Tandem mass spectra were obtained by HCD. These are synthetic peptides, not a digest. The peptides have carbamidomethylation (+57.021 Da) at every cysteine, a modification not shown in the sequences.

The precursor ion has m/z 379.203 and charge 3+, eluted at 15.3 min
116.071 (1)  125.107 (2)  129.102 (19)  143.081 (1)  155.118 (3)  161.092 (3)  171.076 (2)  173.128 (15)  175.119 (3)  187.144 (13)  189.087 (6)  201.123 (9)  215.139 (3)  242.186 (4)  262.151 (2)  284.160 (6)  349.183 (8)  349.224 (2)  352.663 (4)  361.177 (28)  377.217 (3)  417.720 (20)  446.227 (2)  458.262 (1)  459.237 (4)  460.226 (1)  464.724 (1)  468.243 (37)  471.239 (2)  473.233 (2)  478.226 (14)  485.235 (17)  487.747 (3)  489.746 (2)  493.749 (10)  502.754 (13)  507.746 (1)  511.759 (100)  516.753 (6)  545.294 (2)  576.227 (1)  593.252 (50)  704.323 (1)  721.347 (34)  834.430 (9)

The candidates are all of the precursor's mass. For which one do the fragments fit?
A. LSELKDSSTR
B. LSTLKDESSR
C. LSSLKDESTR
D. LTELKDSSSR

Option: B; peptide: LSTLKDESSR. Matched b and y ions stand at 4 for A, 12 for B, 4 for C and 5 for D.

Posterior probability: 99%
Annotation: 161.092 [int(ST-CO)] | 171.076 [int(ST-H2O)] | 173.128 [a2] | 175.119 [y1] | 187.144 [int(TL-CO)] | 189.087 [int(ST)] | 201.123 [b2] | 215.139 [int(TL)] | 242.186 [int(LK)] | 262.151 [y2] | 284.160 [b3-H2O] | 349.183 [y3] | 352.663 [y6-NH3++] | 361.177 [y6++] | 417.720 [y7++] | 458.262 [int(TLKD)] | 459.237 [y8-H2O++] | 468.243 [y8++] | 478.226 [y4] | 502.754 [y9-H2O++] | 511.759 [y9++] | 576.227 [y5-NH3] | 593.252 [y5] | 704.323 [y6-NH3] | 721.347 [y6] | 834.430 [y7]